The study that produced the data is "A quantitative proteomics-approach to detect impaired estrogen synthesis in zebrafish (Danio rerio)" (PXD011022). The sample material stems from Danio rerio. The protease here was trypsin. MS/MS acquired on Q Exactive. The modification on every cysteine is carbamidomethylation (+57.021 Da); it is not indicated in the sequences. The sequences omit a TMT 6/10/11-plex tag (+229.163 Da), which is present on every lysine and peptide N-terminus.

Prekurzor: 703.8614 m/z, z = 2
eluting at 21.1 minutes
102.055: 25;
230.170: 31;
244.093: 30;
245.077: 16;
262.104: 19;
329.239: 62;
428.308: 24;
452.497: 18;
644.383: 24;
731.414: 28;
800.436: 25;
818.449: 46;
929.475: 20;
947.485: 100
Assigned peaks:
262.104 → y(2) +QD
329.239 → b(1) +V
428.308 → b(2) +V
644.383 → b(4) +SE
731.414 → b(5) +S
818.449 → b(6) +S
947.485 → b(7) +E
244.093 → y(2)-H2O
245.077 → y(2)-NH3
800.436 → b(6)-H2O
929.475 → b(7)-H2O
102.055 → imm(E)
230.170 → cleaved tag
Sequence: VVSESSEVVQD (prob. 0.99)
PTMs: only the fixed ones
Chemical formula: C56[13C]4H100N13[15N]O24
Monoisotopic mass: 1405.7139 Da
Error: -4.0 ppm
Source protein: Keratin, type II cytoskeletal 8 (krt8, Q6NWF6)
Taxon: Danio rerio